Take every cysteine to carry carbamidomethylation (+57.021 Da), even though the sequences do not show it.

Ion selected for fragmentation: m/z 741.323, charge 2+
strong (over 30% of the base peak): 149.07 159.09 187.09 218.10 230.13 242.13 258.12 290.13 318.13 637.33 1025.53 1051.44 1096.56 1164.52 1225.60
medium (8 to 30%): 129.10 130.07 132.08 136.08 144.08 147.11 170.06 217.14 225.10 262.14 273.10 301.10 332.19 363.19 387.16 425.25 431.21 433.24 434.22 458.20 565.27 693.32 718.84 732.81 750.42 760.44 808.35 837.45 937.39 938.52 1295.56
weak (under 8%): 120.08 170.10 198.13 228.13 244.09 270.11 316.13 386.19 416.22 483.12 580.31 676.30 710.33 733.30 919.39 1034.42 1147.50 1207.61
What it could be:
1) WMLNEDQMATDK (99%)
Formula: C62H96N16O22S2
Explained intensity: 45%
Bond coverage: 11 of 11
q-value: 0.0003
Source protein: Transaldolase (PSYICH_LOCUS2941, A0A9P0CM88)
Organism: Psylliodes chrysocephalus
Precursor neutral mass: 1480.631 Da
Order not fixed by the main ion series: none
Identified fragments: 290.13 (a2) | 1164.52 (y10) | 159.09 (imm(W)) | 318.13 (b2) | 1051.44 (y9) | 1295.56 (y11) | 434.22 (y4) | 808.35 (y7) | 363.19 (y3) | 565.27 (y5) | 937.39 (y8) | 693.32 (y6) | 147.11 (y1) | 262.14 (y2) | 431.21 (b3) | 732.81 (precursor-NH3²⁺) | 129.10 (y1-H2O) | 676.30 (y6-NH3) | 416.22 (y4-H2O) | 919.39 (y8-H2O) | 1034.42 (y9-NH3) | 1147.50 (y10-NH3) | 244.09 (NE internal) | 228.13 (LN internal)

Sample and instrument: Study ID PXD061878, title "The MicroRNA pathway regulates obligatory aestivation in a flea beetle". The origin of the sample is Psylliodes chrysocephalus. Experimental condition: material: whole body, adult females (pool of 4). The peptides come from proteins digested with trypsin. Instrument: Q Exactive (fragmentation by HCD).